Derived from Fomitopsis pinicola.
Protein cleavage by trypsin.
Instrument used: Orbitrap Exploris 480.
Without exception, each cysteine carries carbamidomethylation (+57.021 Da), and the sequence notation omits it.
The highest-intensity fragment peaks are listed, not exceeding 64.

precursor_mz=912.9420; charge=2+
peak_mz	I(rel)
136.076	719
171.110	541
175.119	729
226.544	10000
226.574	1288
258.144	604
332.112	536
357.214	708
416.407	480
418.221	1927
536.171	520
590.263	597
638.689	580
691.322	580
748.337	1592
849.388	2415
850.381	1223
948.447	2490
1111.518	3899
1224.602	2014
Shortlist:
  VDDTGLLYVTGTGDWGR: 0.85
Elemental formula: C80H121N21O28
Matched intensity: 53%
Backbone bonds with an ion: 9 of 16
Measured neutral mass: 1823.869 Da
Order not shown by the fragments: V1-L6, G13-D14, W15-G16
Annotated peaks: immonium Y = 136.076, y1 = 175.119, VTG internal = 258.144, y3 = 418.221, y5 = 590.263, y6 = 691.322, y7 = 748.337, y8 = 849.388, y9 = 948.447, y10 = 1111.518, y11 = 1224.602